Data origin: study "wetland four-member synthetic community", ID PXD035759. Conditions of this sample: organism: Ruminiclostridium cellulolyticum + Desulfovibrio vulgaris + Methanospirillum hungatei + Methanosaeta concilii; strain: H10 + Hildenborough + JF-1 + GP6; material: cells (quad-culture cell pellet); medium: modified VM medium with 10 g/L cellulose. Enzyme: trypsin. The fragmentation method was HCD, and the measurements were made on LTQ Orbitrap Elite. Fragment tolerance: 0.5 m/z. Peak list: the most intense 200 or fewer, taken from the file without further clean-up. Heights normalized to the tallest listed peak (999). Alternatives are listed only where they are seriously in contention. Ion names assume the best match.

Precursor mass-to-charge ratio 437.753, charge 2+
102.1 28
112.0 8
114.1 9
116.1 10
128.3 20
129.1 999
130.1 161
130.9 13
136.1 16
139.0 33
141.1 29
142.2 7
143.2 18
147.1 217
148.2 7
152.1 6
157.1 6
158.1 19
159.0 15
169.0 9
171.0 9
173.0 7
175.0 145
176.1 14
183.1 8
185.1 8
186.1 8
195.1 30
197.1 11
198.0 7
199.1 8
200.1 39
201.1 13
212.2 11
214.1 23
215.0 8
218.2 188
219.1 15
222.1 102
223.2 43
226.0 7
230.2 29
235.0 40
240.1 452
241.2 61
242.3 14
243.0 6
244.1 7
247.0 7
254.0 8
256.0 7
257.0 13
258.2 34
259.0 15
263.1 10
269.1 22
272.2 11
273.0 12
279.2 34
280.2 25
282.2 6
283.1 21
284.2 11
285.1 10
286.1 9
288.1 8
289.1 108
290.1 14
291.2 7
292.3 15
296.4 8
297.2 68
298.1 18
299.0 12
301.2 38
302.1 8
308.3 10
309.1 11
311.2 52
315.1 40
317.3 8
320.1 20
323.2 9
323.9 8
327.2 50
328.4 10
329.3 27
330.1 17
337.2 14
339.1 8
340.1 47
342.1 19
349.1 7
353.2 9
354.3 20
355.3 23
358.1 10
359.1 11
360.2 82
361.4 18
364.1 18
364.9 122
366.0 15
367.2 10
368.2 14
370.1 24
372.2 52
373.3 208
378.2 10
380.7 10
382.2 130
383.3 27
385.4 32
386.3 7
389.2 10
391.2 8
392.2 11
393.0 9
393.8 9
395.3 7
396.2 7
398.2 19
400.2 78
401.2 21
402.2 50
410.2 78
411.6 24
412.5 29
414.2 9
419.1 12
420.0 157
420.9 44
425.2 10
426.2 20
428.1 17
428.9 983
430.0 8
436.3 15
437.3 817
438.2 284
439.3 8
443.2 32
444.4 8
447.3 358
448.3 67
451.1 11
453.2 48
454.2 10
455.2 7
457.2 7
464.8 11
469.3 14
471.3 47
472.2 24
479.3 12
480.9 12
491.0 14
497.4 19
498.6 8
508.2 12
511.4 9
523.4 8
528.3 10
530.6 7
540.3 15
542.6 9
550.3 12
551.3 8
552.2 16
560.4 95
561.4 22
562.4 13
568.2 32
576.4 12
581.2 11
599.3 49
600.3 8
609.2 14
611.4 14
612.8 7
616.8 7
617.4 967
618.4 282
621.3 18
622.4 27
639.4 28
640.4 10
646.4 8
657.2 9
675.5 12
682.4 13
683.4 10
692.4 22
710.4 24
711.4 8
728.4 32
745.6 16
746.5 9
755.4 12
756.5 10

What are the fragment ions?
102.1,a1
129.1,y1-18
147.1,y1
200.1,y2-18
218.2,y2
230.2,a2
240.1,b2-18
258.2,b2
289.1,y3
297.2,b3-18
360.2,y4
361.4,y4 isotope
373.3,y8^2
410.2,b4-18
428.9,precursor-18^2
447.3,y5
448.3,y5 isotope
560.4,y6
561.4,y6 isotope
599.3,y7-18
600.3,y7-18 isotope
617.4,y7
618.4,y7 isotope
639.4,b7-18
640.4,b7-18 isotope
710.4,b8-18
711.4,b8-18 isotope

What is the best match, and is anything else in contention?
EKGLSAAAK (99%)

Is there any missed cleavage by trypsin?
Cleavage was missed after K2, for a total of 1.